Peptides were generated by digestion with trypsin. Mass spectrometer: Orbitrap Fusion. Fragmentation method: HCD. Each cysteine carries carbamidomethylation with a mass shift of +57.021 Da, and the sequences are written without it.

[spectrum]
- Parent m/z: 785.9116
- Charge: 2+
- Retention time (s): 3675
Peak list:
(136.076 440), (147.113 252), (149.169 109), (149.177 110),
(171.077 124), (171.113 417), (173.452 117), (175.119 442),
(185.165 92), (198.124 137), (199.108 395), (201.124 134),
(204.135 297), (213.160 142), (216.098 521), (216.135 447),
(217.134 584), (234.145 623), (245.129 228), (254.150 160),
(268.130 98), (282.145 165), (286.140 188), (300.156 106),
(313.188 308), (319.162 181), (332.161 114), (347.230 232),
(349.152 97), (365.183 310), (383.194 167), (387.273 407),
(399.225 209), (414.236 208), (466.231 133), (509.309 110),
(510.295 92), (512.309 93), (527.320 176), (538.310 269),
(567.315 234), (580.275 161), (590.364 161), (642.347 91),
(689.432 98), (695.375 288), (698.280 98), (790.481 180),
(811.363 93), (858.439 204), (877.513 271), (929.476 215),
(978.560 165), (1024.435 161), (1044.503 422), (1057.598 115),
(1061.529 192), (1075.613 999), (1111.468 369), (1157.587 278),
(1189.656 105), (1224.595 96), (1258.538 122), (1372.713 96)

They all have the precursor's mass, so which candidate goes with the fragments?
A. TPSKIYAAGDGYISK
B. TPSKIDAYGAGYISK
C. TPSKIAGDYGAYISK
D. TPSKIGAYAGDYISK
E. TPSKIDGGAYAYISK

Pick B, TPSKIDAYGAGYISK. The b and y ion matches total 14 for A, 18 for B, 13 for C, 13 for D and 15 for E.

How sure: near certain, 99%
Explained peaks: y2 (234.145), y2-H2O (216.135), immonium Y (136.076), y10 (1044.503), a2 (171.113), b2 (199.108), PSK internal (313.188), y7 (695.375), y11 (1157.587), y1 (147.113), y5 (567.315), y3 (347.230), y9 (929.476), b4 (414.236), y8 (858.439), b11 (1061.529), b3 (286.140), b5 (527.320), b5-H2O (509.309), IDA internal (300.156), b3-H2O (268.130), YGAG internal (349.152), b12 (1224.595), y13 (1372.713), y4 (510.295), b6 (642.347)